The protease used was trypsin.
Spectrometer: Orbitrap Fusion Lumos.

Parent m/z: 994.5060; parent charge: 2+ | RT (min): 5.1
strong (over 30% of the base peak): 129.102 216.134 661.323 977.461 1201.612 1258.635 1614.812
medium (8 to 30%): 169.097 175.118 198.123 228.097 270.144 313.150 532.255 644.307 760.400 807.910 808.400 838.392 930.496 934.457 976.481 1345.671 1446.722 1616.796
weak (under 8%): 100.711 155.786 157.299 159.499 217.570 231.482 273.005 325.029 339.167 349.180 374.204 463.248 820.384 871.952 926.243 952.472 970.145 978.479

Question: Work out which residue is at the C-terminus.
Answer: The residue is arginine (R).

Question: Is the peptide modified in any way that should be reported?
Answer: No, there is none to report.

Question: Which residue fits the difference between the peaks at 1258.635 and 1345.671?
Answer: The two peaks differ by 87.036; this matches serine (S), residue mass 87.032.

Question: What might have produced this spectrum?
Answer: ASSKPATSGPSSAVVPNTSSR
Confidence in the match: near certain, 99%

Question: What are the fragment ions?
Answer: 175.118 y(1), 349.180 y(3), 661.323 y(6), 760.400 y(7), 930.496 y(9), 1201.612 y(12), 1258.635 y(13), 1345.671 y(14), 1446.722 y(15), 1614.812 y(17), 807.910 y(17)(2+), 871.952 y(18)(2+), 374.204 b(4), 644.307 y(6)-NH3, 228.097 b(3)-H2O, 169.097 int. PA, 198.123 int. SK-H2O, 216.134 int. SK, 270.144 int. PAT, 313.150 int. PNT

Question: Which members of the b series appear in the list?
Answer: b4.

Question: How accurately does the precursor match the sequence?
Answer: Calc. m/z 994.5058, error +0.2 ppm.

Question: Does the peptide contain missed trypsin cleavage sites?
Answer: No missed sites.

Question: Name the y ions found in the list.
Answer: y1, y3, y6, y7, y9, y12, y13, y14, y15, y17 and y18.